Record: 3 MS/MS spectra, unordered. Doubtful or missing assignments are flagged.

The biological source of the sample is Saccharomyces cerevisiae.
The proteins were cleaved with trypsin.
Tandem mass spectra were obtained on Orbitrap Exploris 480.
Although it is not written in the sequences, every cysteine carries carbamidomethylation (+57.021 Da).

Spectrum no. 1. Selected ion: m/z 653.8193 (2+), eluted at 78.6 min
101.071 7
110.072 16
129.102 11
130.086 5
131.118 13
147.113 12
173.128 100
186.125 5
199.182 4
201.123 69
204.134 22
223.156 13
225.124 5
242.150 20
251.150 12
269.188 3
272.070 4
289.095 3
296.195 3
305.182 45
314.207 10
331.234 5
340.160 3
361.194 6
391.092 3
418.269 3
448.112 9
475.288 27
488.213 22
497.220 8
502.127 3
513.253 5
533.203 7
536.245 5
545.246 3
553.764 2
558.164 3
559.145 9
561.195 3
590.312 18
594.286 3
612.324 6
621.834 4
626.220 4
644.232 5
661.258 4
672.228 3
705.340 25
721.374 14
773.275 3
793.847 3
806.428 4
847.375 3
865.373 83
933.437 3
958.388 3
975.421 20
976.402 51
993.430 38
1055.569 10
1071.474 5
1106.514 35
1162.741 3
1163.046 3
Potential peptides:
  SLLQCDDGITGK [secure]
Intensity explained: 77%
Cleavages seen: 10 of 11
Organism: Saccharomyces cerevisiae
Neutral mass: 1305.624 Da
Annotation: y1 at 147.113, y2 at 204.134, y3 at 305.182, y4 at 418.269, y5 at 475.288, y6 at 590.312, y7 at 705.340, y8 at 865.373, y9 at 993.430, y9++ at 497.220, y10 at 1106.514, y10++ at 553.764, b2 at 201.123, b3 at 314.207, y1-H2O at 129.102, y1-NH3 at 130.086, y2-H2O at 186.125, y9-H2O at 975.421, y9-NH3 at 976.402, y9-H2O++ at 488.213, y10-NH3++ at 545.246, b3-H2O at 296.195, a2 at 173.128, internal-LQ at 242.150, internal-QC at 289.095, internal-CDD at 391.092, internal-CDDG at 448.112, immonium Q at 101.071

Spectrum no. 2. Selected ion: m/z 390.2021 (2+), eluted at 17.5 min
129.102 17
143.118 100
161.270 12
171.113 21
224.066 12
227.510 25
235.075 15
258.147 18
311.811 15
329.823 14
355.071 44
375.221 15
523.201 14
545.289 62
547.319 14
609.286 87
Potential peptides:
  AVSM[+15.9949]VEK [favoured]
Neutral mass: 778.390 Da
Annotation: y3 at 375.221, y5 at 609.286, b2 at 171.113, b3 at 258.147, y1-H2O at 129.102, y5-CH4SO at 545.289, a2 at 143.118, internal-SM[+15.9949] at 235.075

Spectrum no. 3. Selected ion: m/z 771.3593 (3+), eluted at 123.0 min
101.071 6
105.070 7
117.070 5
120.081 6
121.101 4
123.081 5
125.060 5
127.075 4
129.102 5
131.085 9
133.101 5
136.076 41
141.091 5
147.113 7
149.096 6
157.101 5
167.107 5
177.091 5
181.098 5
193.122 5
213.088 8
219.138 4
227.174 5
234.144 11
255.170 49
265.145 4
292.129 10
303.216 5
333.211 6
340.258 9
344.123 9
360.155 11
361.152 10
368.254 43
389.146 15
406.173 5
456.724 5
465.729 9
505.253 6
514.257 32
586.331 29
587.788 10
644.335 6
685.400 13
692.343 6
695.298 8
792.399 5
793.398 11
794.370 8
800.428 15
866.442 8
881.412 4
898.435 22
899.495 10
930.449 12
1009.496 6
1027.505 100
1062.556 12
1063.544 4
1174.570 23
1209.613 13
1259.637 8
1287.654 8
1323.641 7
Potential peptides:
  [-17.0265]-QNYQPDFINM[+15.9949]YVDVPGEKR [secure]
Intensity explained: 30%
Cleavages seen: 10 of 18
Organism: Saccharomyces cerevisiae
Neutral mass: 2311.056 Da
Annotation: y2 at 303.216, y5 at 586.331, y6 at 685.400, y7 at 800.428, y8 at 899.495, y9 at 1062.556, y11 at 1323.641, y13++ at 792.399, y15++ at 898.435, b3 at 389.146, y11-CH4SO at 1259.637, y15-CH4SO++ at 866.442, a3 at 361.152, internal-PDF at 360.155, internal-NYQ at 406.173, immonium Q at 101.071, immonium F at 120.081, immonium Y at 136.076